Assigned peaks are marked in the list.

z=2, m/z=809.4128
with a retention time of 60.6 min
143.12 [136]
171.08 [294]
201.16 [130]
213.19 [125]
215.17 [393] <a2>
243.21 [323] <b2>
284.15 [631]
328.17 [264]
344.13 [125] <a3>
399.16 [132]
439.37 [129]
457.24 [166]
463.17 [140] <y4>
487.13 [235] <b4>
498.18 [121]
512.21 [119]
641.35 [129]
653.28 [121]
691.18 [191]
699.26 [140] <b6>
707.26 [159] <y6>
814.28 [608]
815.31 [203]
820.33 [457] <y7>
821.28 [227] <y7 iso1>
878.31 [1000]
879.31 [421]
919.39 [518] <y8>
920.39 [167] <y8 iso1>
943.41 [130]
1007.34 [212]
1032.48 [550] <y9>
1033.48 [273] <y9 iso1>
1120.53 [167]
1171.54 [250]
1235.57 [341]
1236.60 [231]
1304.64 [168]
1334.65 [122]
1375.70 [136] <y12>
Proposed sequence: LEEDVLVLEDQTSK
Confidence: confident, 99%
Competing matches: none
Mods: none; Molecular formula: C69H116N16O28; Calculated mass: 1616.8145 Da; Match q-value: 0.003; Source protein: Myosin-9 (myh9.S, A0A1L8GGP5); Residues: 976-989; Taxon: Xenopus laevis; Order not shown by the fragments: L1-E2, E3-D4, E9-D10, Q11-K14

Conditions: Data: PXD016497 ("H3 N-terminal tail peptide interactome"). The sample under study is from Xenopus laevis. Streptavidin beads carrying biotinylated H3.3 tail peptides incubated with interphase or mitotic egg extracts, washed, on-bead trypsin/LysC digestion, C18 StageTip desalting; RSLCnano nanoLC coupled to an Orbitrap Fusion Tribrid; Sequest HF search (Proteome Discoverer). Peptides were produced with trypsin as the protease. Fragmentation mode: HCD. Low-resolution MS/MS; allow 0.5 m/z on fragment masses.